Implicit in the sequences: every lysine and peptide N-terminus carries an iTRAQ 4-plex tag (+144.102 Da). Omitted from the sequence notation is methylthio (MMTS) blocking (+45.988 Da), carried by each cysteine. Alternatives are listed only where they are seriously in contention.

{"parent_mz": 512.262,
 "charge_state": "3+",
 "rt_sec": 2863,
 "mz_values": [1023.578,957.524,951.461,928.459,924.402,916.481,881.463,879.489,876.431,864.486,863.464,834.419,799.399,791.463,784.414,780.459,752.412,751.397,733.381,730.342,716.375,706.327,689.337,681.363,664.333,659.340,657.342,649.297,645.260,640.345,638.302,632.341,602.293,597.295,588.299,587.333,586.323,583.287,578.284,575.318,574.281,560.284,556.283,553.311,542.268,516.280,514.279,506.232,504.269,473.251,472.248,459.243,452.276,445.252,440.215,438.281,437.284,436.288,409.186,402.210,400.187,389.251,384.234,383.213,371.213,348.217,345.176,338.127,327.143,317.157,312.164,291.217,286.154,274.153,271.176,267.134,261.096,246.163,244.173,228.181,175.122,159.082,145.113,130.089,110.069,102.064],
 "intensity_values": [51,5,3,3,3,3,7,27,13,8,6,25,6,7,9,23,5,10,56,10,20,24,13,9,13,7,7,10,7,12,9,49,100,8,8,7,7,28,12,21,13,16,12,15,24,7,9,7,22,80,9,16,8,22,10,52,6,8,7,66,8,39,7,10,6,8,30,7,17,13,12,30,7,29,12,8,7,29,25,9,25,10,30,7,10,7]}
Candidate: EAGAEVTTGADTIR, 99%
Modifications: only the fixed ones
Formula: C60[13C]3H107N18[15N]O25
Share of listed intensity explained: 38%
Bonds covered: 11 of 13
From protein: UDP-N-acetylglucosamine 1-carboxyvinyltransferase (murA, B5EQE5)
Residues the ladder does not order: A2-G3, T12-I13
Peak identities: 175.122 (y1) | 271.176 (y2-NH3) | 274.153 (b1) | 389.251 (y3) | 402.210 (b3) | 445.252 (a4) | 473.251 (b4) | 504.269 (y4) | 575.318 (y5) | 602.293 (b5) | 632.341 (y6) | 733.381 (y7) | 834.419 (y8) | 916.481 (y9-NH3)

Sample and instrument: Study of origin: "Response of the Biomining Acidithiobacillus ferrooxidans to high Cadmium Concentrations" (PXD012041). The sample was prepared from Acidithiobacillus ferrooxidans ATCC 53993. Conditions of this sample: strain: ATCC 53993; material: cells; itraq mix: control (114), adapted to 100 mM CdSO4 (115), 60 min shock in 75 mM CdSO4 (116). Digest: trypsin. The peptides were measured on TripleTOF 5600.